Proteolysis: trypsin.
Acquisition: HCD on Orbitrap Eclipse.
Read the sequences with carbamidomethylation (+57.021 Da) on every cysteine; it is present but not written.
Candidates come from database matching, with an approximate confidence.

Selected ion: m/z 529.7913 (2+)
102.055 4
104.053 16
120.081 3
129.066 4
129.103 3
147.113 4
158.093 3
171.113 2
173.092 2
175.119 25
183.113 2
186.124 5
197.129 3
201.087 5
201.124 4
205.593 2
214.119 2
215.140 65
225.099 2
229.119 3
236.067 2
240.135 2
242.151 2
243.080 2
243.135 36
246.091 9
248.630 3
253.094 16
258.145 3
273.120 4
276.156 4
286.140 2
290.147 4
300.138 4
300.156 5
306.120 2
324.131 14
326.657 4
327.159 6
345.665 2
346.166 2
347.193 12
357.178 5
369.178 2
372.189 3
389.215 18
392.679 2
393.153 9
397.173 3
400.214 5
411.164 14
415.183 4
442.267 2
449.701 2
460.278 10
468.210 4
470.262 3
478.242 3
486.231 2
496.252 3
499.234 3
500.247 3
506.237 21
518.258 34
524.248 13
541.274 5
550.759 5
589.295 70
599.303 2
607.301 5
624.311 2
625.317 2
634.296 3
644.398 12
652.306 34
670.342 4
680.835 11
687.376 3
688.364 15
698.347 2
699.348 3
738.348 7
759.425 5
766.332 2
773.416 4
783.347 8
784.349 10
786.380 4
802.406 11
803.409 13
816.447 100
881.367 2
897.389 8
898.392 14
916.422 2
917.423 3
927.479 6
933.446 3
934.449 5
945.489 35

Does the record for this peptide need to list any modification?
Nope.

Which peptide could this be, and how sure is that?
* LEGDLALAEK | 0.99

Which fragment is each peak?
| m/z | ion |
|---|---|
| 102.06 | E immonium |
| 129.10 | y1-18 |
| 147.11 | y1 |
| 215.14 | a2 |
| 243.14 | b2 |
| 258.15 | y2-18 |
| 276.16 | y2 |
| 286.14 | GDL internal |
| 300.16 | b3 |
| 347.19 | y3 |
| 357.18 | GDLA internal |
| 397.17 | b4-18 |
| 400.21 | y8-17^2 |
| 415.18 | b4 |
| 442.27 | y4-18 |
| 460.28 | y4 |
| 599.30 | b6 |
| 644.40 | y6 |
| 759.43 | y7 |
| 816.45 | y8 |
| 927.48 | y9-18 |
| 945.49 | y9 |
Probable second peptide in the scan: DHASIQMNVAEVDR (3+, m/z 528.92): y1 175.12, b2 253.09, y2 290.15, b3 324.13, y3 389.22, b4 411.16, y4 518.26, b5 524.25, y5 589.30, b6 652.31, y6 688.36, b7 783.35, y7 802.41, b8 897.39, y8 933.45